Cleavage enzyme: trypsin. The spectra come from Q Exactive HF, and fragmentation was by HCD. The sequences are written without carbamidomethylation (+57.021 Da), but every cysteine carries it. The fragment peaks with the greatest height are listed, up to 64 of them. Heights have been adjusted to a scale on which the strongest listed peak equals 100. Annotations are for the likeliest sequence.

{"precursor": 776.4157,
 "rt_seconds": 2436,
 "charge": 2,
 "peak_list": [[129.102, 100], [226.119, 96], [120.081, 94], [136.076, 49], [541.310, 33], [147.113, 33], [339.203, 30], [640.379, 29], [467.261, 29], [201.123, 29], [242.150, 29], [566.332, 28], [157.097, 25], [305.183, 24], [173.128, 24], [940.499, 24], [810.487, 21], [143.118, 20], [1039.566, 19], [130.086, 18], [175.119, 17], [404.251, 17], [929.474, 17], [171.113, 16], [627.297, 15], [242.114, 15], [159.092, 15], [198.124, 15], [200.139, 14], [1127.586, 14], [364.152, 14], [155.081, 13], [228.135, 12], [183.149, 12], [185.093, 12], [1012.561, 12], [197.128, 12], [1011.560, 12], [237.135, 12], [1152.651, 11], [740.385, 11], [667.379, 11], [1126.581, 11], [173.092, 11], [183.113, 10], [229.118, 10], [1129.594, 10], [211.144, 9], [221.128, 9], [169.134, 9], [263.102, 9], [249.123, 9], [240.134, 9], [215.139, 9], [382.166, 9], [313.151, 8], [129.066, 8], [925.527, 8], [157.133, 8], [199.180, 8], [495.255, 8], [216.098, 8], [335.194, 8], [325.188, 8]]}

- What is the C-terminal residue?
  Lysine [K].

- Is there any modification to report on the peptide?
  None to report.

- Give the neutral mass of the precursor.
  1550.817 Da [(m/z − 1.00728) × 2].

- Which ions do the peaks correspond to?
  147.11 (y(1)); 335.19 (y(3)); 627.30 (y(5)); 740.39 (y(6)); 940.50 (y(8)); 1039.57 (y(9)); 1152.65 (y(10)); 185.09 (b(2)); 242.11 (b(3)); 925.53 (b(10)); 129.10 (y(1)-18); 130.09 (y(1)-17); 495.26 (b(6)-18); 157.10 (a(2)); 216.10 (int. GSA); 313.15 (int. PGSA); 136.08 (imm. Y)

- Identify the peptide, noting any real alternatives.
  SPGSALVTVIYESTK (prob. 98%)

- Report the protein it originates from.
  Ig-like domain-containing protein (A0A8V0ZXT4), residues 63 to 77.

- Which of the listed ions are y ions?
  y1, y3, y5, y6, y8, y9 and y10.

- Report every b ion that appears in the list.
  b2, b3 and b10.